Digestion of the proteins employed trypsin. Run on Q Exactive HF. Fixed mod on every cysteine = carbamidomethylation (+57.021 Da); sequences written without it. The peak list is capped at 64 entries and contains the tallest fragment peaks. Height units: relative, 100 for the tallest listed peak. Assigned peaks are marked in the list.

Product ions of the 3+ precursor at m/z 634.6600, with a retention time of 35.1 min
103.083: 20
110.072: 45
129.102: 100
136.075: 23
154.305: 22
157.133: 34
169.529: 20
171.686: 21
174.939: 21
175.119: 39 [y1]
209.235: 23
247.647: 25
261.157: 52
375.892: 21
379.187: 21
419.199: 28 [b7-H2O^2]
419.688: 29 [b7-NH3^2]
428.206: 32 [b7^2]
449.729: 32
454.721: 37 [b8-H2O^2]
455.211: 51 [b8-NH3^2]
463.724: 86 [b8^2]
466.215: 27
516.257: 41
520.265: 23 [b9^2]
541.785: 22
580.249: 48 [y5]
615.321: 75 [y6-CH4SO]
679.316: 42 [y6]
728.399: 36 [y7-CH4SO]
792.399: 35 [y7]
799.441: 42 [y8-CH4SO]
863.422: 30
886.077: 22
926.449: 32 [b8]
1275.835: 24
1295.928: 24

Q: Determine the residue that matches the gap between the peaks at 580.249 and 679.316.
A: The two peaks differ by 99.067; this matches valine (V), residue mass 99.068.

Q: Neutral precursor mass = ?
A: Taking the proton mass 1.00728 off the m/z and then multiplying by 3 gives 1900.958 Da.

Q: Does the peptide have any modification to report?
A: Yes, the peptide bears oxidation on M16.

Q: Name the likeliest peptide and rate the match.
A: QAQRQENALAIVNSGM[+15.9949]R
Assignment confidence: 99%
Competing matches: -

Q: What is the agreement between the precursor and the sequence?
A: Calculated m/z: 634.6585; error: +2.3 ppm.

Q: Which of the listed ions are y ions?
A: y1, y5, y6 and y7.